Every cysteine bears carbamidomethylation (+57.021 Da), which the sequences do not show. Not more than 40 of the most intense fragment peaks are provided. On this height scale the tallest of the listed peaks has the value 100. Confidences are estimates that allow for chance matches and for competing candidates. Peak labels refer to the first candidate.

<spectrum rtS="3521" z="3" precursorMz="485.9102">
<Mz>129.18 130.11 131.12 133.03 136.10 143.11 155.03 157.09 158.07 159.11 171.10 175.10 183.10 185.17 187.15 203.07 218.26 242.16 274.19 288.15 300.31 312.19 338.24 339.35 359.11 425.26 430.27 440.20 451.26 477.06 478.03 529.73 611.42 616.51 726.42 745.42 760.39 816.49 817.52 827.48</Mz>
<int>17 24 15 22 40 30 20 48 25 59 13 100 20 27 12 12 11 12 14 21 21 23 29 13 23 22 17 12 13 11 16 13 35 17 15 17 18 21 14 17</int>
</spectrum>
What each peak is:
| m/z | ion |
|---|---|
| 175.10 | y1 |
| 312.19 | y2 |
| 425.26 | y3 |
| 611.42 | y4 |
| 726.42 | y5 |
| 827.48 | y6 |
| 157.09 | y1-H2O |
| 183.10 | b2-NH3 |
| 338.24 | b4-H2O |
| 451.26 | b5-H2O |
| 159.11 | imm. W |
Peptide call: QAVGICTDWLHR (almost certain, 99%)
Elemental formula: C63H98N20O18S | Theoretical neutral mass: 1454.7089 Da | Error: -0.1 ppm | Explained intensity: 42% | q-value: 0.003

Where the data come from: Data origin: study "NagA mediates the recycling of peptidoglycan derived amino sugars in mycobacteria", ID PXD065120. Organism: Mycolicibacterium smegmatis. Sample details: material: whole cells; medium: Middlebrook 7H9; time: mid-exponential phase (OD600 0.8); genotype: wild type. The proteins underwent trypsin digestion. Instrument: Orbitrap Fusion. Fragments were measured at unit resolution, so match them within 0.5 m/z.